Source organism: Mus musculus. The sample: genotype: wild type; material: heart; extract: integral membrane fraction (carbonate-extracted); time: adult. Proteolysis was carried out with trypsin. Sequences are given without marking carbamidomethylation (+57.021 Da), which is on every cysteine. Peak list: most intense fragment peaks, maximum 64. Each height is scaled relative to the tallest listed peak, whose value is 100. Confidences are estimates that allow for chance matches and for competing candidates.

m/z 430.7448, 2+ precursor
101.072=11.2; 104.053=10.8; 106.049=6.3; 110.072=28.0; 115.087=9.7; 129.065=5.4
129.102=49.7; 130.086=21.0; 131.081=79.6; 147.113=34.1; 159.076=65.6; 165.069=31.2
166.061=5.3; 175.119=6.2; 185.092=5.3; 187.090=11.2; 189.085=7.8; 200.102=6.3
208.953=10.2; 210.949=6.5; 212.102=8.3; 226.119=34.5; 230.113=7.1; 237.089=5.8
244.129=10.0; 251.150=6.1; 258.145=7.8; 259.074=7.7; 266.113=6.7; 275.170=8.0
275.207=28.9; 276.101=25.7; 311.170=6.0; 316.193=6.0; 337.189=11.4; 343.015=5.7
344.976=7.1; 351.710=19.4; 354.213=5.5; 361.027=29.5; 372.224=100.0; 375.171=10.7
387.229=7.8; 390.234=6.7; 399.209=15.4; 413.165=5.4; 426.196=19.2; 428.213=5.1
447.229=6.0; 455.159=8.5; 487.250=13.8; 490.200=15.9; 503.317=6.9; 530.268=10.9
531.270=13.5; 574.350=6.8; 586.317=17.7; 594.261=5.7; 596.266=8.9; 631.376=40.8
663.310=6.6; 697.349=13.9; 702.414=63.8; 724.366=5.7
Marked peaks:
372.224  y3-H2O
131.081  a2
159.076  b2
702.414  y7
129.102  y1-H2O
631.376  y6
147.113  y1
275.207  y2
130.086  y1-NH3
351.710  y7 2+
697.349  b8-NH3
101.072  internal AG-CO
244.129  internal DK
212.102  b3-H2O
387.229  y8 2+
230.113  b3
503.317  y4
574.350  y5
390.234  y3
200.102  internal AAG
316.193  y6 2+
129.065  internal AG
Candidates: {"SAAGALDKK": "near certain, 99%"}
Chemical formula: C36H65N11O13
Monoisotopic mass: 859.4763 Da
Matched intensity: 56%
Backbone bonds with an ion: 8 of 8
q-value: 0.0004
Protein: Volume-regulated anion channel subunit LRRC8C (Lrrc8c, Q8R502)
Residues: 225-233
Taxon: Mus musculus
Measured neutral mass: 859.475 Da
Residues whose order the peaks leave open: none